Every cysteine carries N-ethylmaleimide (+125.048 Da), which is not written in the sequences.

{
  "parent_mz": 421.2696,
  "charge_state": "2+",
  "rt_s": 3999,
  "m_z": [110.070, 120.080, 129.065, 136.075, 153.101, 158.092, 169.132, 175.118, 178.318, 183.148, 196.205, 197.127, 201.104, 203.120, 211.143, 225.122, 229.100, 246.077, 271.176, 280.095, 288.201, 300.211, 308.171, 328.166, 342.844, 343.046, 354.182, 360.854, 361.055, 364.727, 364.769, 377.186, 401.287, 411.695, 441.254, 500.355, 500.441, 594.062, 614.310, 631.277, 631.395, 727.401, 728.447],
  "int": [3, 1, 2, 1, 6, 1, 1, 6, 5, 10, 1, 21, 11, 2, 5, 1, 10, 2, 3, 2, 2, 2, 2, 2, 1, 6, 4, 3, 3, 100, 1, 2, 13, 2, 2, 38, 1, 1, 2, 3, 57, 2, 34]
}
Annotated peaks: y1 +R (175.118), y2 +L (288.201), y3 +L (401.287), y4 +V (500.355), y5 +M (631.395), y6 +P (728.447), y6^2+ (364.727), b2 +LP (211.143), b4 +MV (441.254), y1-NH3 (158.092), y2-NH3 (271.176), a2 (183.148), int PM-CO (201.104), int PM (229.100), int PMV (328.166)
Proposed peptide: LPMVLLR (confidence 99%)
Molecular formula: C39H72N10O8S
Matched intensity: 78%
Bonds covered: 6 of 6
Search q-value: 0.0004
Precursor neutral mass: 840.525 Da
Stretches of unproven order: none

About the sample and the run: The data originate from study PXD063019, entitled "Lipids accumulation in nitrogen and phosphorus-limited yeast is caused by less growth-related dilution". Species listed for the study: Yarrowia lipolytica and Rhodotorula toruloides. Experimental condition: strain: IFO0880; material: cells; method: label-free data-dependent acquisition, Orbitrap Fusion Lumos. The proteins were cleaved with trypsin. The method of fragmentation was HCD.